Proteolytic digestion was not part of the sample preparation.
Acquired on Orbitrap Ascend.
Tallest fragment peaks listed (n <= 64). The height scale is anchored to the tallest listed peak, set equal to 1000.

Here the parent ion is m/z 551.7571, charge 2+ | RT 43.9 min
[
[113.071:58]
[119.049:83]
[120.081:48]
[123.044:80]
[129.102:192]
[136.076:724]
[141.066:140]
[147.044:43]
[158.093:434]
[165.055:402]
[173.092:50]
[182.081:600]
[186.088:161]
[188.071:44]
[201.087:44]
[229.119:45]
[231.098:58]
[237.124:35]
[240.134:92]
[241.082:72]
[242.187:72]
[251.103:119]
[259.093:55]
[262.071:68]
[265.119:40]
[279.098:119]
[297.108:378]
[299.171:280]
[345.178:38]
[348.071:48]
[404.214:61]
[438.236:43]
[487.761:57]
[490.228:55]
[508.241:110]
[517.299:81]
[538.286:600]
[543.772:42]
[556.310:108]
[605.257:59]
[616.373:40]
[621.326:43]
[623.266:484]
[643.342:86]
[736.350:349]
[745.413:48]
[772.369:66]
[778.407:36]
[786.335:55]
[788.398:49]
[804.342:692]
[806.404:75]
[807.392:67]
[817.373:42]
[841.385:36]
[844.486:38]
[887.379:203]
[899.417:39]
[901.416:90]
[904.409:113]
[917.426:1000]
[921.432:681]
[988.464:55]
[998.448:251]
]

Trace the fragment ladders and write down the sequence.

Taking the precursor at m/z 551.7571 with its charge of 2+, we get a neutral mass of 1101.500 Da.

With water plus a proton (19.018) as the starting point, the y ladder from the C-terminus reads:
y1 182.081: +163.063 = Y
y2 297.108: +115.027 = D
y? 804.342: +507.234 = residues left unassigned
y? 917.426: +113.084 = L/I
y? 988.464: +71.038 = A
The last y ion falls 114.04 short of MH+, which corresponds to N

b ladder, starting at 1.007 for a proton, read from the N-terminus:
b2 186.088: +185.081 = a gap that could be A + N, or G + Q
b3 299.171: +113.083 = L/I
b5 556.310: +257.139 = a gap that could be E + K, or R + T
b6 643.342: +87.032 = S
b7 806.404: +163.062 = Y
b8 921.432: +115.028 = D
Delta mass, final b ion to full peptide (MH+ minus water): 163.06 = Y

That gives NAL<257.139>SYDY; these steps do not settle the rest. Any L could be I.

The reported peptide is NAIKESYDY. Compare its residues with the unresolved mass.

257.139 = KE (calculated 257.138)
The whole peptide comes to 1101.498 Da, against 1101.500 measured.

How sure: secure, 99%
Peak identities:
| m/z | ion |
|---|---|
| 917.426 | y7 |
| 136.076 | Imm-Y |
| 804.342 | y6 |
| 921.432 | b8 |
| 182.081 | y1 |
| 158.093 | a2 |
| 297.108 | y2 |
| 299.171 | b3 |
| 186.088 | b2 |
| 279.098 | y2-H2O |
| 251.103 | internal SY |
| 904.409 | b8-NH3 |
| 508.241 | internal KESY |
| 556.310 | b5 |
| 643.342 | b6 |
| 806.404 | b7 |
| 242.187 | internal IK |
| 786.335 | y6-H2O |
| 988.464 | y8 |
| 788.398 | b7-H2O |
| 899.417 | y7-H2O |
| 345.178 | internal KES |
| 778.407 | a7 |